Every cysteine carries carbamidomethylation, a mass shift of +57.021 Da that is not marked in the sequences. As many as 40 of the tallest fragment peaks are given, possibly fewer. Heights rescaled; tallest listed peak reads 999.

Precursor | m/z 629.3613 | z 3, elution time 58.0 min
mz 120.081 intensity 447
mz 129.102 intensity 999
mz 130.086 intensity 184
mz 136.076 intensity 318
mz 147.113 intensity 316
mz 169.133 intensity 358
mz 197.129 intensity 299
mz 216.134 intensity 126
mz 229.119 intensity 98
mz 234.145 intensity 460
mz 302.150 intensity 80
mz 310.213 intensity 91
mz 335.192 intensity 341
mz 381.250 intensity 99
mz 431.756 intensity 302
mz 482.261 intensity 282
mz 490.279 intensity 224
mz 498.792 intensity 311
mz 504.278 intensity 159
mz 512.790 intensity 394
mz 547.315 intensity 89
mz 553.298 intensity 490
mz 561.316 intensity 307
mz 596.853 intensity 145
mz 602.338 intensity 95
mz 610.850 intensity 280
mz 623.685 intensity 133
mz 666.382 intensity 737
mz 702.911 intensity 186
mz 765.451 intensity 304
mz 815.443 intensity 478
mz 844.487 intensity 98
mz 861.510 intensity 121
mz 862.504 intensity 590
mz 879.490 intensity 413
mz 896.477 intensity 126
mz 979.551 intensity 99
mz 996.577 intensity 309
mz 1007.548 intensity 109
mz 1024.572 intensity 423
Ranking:
1. KKFRPFGYPVIAFTSK | 99%
PTMs: none | Calculated monoisotopic mass: 1885.0614 Da | Matched intensity: 90% | Bond coverage: 11 of 15 | Order not shown by the fragments: F3-G7
Annotation:
| m/z | ion |
|---|---|
| 120.081 | imm(F) |
| 129.102 | b2 2+ |
| 130.086 | y1-NH3 |
| 136.076 | imm(Y) |
| 147.113 | y1 |
| 169.133 | internal PV-CO |
| 197.129 | internal PV |
| 216.134 | y2-H2O |
| 234.145 | y2 |
| 302.150 | internal PFG |
| 310.213 | internal PVI |
| 335.192 | y3 |
| 381.250 | internal PVIA |
| 431.756 | y8 2+ |
| 482.261 | y4 |
| 504.278 | b8-NH3 2+ |
| 512.790 | b8 2+ |
| 553.298 | y5 |
| 561.316 | b9 2+ |
| 602.338 | b10-NH3 2+ |
| 610.850 | b10 2+ |
| 623.685 | parent-NH3 3+ |
| 666.382 | y6 |
| 702.911 | b12 2+ |
| 765.451 | y7 |
| 815.443 | y14 2+ |
| 844.487 | b7-NH3 |
| 861.510 | b7 |
| 862.504 | y8 |
| 879.490 | y15 2+ |
| 996.577 | a8 |
| 1007.548 | b8-NH3 |
| 1024.572 | b8 |

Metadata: Protein cleavage by trypsin. Which instrument and fragmentation? Orbitrap Exploris 480 and HCD.